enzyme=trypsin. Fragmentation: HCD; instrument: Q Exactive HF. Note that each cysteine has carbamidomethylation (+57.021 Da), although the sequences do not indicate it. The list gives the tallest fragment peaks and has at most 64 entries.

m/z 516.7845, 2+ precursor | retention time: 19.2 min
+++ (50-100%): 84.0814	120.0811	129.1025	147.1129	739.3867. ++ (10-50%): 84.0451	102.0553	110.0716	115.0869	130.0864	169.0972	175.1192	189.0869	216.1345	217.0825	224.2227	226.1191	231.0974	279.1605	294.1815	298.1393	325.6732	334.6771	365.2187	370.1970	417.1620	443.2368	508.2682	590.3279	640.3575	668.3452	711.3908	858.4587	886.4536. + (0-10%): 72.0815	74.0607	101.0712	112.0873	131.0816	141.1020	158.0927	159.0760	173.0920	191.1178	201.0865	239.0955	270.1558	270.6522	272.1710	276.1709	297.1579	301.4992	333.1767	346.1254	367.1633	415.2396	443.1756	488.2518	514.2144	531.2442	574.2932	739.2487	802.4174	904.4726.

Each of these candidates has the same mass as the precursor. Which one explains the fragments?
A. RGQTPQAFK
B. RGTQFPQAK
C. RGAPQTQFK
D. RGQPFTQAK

Choose A, RGQTPQAFK.

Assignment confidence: 0.99
Peak annotations: y1 = 147.1129 | y2 = 294.1815 | y3 = 365.2187 | y5 = 590.3279 | b4 = 443.2368 | b5++ = 270.6522 | b6 = 668.3452 | b6++ = 334.6771 | b7 = 739.3867 | b7++ = 370.1970 | b8 = 886.4536 | y1-H2O = 129.1025 | y1-NH3 = 130.0864 | y2-H2O = 276.1709 | y7-NH3 = 802.4174 | b6-H2O++ = 325.6732 | a4 = 415.2396 | a6 = 640.3575 | a7 = 711.3908 | a8 = 858.4587 | precursor-NH3++ = 508.2682 | int(PQ) = 226.1191 | int(PQA) = 297.1579 | imm. T = 74.0607 | imm. Q-NH3 = 84.0451 | imm. K-NH3 = 84.0814 | imm. Q = 101.0712 | imm. R-NH3 = 112.0873 | imm. F = 120.0811